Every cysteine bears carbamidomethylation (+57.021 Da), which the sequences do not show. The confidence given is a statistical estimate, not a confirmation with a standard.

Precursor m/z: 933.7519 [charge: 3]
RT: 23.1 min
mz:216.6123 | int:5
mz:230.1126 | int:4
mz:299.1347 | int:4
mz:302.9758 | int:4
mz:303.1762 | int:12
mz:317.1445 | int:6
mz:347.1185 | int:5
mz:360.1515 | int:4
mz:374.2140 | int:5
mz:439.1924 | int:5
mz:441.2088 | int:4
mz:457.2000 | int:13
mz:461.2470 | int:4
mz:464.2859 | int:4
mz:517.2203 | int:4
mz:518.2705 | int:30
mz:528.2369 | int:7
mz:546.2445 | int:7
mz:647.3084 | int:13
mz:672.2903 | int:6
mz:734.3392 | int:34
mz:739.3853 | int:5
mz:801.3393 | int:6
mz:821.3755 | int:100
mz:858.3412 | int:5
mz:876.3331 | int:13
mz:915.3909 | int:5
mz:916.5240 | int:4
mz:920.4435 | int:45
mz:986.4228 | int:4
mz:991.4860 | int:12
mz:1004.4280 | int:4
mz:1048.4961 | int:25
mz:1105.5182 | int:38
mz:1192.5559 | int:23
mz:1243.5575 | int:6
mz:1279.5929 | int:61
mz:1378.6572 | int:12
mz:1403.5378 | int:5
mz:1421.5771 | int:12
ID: SAASSAAGSEGGASSGDAVSSGGAVSSEGSAGAR, probability 0.90
Modified residues: none
Theoretical neutral mass: 2798.2187 Da
Precursor error: +5.4 ppm
Share of listed intensity explained: 88%
Source protein: Thioredoxin-like fold domain-containing protein (FRAAL1524, Q0RQJ4)
Protein positions: 30-63
Measured neutral mass: 2798.234 Da
Fragment assignments: y3 = 303.1762 | y4 = 374.2140 | y5 = 461.2470 | y6 = 518.2705 | y7 = 647.3084 | y8 = 734.3392 | y9 = 821.3755 | y10 = 920.4435 | y11 = 991.4860 | y12 = 1048.4961 | y13 = 1105.5182 | y14 = 1192.5559 | y15 = 1279.5929 | y16 = 1378.6572 | b3 = 230.1126 | b4 = 317.1445 | b7 = 546.2445 | b13 = 1004.4280 | b18 = 1421.5771 | b4-H2O = 299.1347 | b6-H2O = 457.2000 | b7-H2O = 528.2369 | b9-H2O = 672.2903 | b10-H2O = 801.3393 | b12-H2O = 915.3909 | b13-H2O = 986.4228 | internal SSGD = 347.1185

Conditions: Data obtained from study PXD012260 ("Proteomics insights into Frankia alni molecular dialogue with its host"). The specimen is from Frankia alni ACN14a. Proteomic profiling of the nitrogen-fixing actinobacterium Frankia alni ACN14a to define proteins involved in its molecular dialogue with its actinorhizal plant host. Recorded for this sample: strain: ACN14a. Digestion protease: trypsin. The instrument was Q Exactive.